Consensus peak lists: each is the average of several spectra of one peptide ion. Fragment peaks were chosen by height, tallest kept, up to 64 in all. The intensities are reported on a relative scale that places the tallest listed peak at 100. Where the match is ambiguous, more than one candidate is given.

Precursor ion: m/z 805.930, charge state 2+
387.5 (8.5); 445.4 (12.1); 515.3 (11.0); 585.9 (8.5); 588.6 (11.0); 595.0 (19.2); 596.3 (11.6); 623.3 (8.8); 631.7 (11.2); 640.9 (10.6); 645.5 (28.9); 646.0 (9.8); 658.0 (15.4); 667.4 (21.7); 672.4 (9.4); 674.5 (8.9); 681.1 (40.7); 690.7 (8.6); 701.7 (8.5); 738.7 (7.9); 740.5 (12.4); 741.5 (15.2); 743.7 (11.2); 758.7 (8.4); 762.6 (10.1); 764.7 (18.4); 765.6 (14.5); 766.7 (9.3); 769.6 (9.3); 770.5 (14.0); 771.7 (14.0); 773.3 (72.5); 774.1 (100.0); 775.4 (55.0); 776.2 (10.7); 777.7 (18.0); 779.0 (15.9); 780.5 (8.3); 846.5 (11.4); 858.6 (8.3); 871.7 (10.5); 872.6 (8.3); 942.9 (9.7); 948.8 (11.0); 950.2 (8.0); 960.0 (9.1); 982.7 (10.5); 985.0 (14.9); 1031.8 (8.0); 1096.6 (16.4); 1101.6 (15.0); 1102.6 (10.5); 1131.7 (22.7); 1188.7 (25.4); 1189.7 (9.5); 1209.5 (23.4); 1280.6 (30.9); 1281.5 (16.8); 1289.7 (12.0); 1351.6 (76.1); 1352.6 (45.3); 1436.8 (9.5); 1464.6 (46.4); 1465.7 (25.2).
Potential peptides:
1. SYATGPYARELAAIK [99%]
Mods: none
Calculated monoisotopic mass: 1609.8464 Da
Bond coverage: 11 of 14
Residues the ladder does not order: P6-Y7, A8-E10
Fragment matches: b(13)+ (1351.6), b(14)+ (1464.6), b(13)+ iso1 (1352.6), y(13)++ (681.1), b(12)+ (1280.6), y(12)++ (645.5), y(11)+ (1188.7), b(14)+ iso1 (1465.7), b(11)+ (1209.5), y(10)+ (1131.7), y(11)++ (595.0), b(12)+ iso1 (1281.5), b(10)+ (1096.6), b(7)+ (740.5), y(12)+ (1289.7), y(5)+ (515.3), y(8)+ (871.7), y(14)++ (762.6), y(11)+ iso1 (1189.7)

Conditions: Derived from Schizosaccharomyces pombe. Fragmentation by CID. Expect fragment mass errors of up to 0.5 m/z.